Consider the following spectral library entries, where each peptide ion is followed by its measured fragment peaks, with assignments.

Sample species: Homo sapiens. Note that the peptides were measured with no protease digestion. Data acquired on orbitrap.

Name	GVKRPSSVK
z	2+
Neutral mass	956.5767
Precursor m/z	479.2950
M/Z,relative abundance,annotation
70.066,52,Imm-P
72.081,41,Imm-V
84.081,153,Imm-K-NH3
86.097,26,
110.072,13,
129.102,279,a2+
130.086,51,y1-NH3+
130.762,10,
145.097,21,
147.113,92,y1+
155.081,10,
173.092,19,
199.181,14,
225.098,26,
226.155,26,
244.165,11,
438.272,16,
441.294,12,b4+
457.288,13,
471.282,12,
496.834,15,
517.298,10,y5+
585.380,50,
694.401,16,b7-H2O+
712.415,10,b7+
713.376,12,
733.385,11,
783.483,98,y7-H2O+
801.494,31,y7+
811.478,90,b8+
909.599,17,
921.556,17,
939.572,69,
957.584,999,parent+
How sure: very strong

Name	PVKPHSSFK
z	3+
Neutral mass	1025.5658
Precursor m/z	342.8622
M/Z,relative abundance,annotation
72.081,121,Imm-V
74.061,26,y1++
83.106,19,
83.695,72,
84.081,999,Imm-K-NH3
86.097,90,
87.045,36,
105.180,22,
110.072,55,Imm-H
120.066,26,
120.081,697,Imm-F
129.103,328,y1-H2O+
130.086,44,y1-NH3+
130.756,16,
130.769,74,
130.782,50,
130.793,125,
130.805,104,
147.113,54,y1+
156.077,19,
166.086,236,
169.134,91,a2+
173.129,30,
175.097,48,
197.129,59,b2+
201.208,20,
210.505,23,
235.119,53,
249.117,240,
254.161,27,
272.829,36,
275.828,18,
303.642,30,
310.177,15,
338.217,31,
361.025,32,
395.716,18,
401.755,21,
403.726,41,
417.734,37,
422.246,32,
431.250,36,
442.284,15,
464.040,21,
523.146,15,
523.178,22,
523.186,26,
537.826,16,
559.337,17,b5+
574.263,32,
684.388,37,
702.355,43,y6+
715.389,35,b7-H2O+
733.398,193,b7+
756.985,17,
807.447,110,
826.456,70,
844.465,80,
852.473,80,
862.110,20,
898.477,168,
963.541,85,
1025.571,24,
1055.159,26,
How sure: strong
Other contenders: KPVKPHSSF, very weak

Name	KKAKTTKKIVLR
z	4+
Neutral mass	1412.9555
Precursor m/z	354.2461
M/Z,relative abundance,annotation
120.081,66,
122.081,26,
128.071,45,
129.103,999,b2++
130.087,54,
132.048,22,
136.062,166,
136.076,116,
147.113,40,
152.057,50,
160.061,38,
175.120,191,y1+
185.165,54,IV-CO internal
200.140,57,KA internal
212.140,18,KT-H2O internal
213.161,25,IV internal
222.161,20,
226.119,27,
226.156,79,
230.151,45,KT internal
240.172,25,b2-NH3+
257.198,45,b2+
271.177,69,y2-NH3+
277.166,23,
285.011,79,
288.204,219,y2+
294.156,72,
303.022,27,
308.173,37,
309.229,32,
311.147,28,
311.209,24,b3-NH3+
315.178,38,
328.235,59,b3+
336.173,44,
344.693,36,
345.199,56,
378.778,19,y6++
385.254,24,b7-NH3++
387.273,354,y3+
439.303,37,b4-NH3+
459.293,31,KTTK internal
500.358,290,y4+
510.343,17,
522.264,19,
530.330,28,
628.453,190,y5+
658.426,63,b6+
689.343,138,
707.233,42,
707.358,394,
707.404,379,
756.548,31,y6+
786.523,77,b7+
794.470,28,
857.596,76,y7+
896.589,19,
922.568,28,
940.633,23,y8-H2O+
958.647,103,y8+
1081.749,38,
1086.740,40,y9+
1157.775,46,y10+
1268.853,69,y11-NH3+
How sure: very strong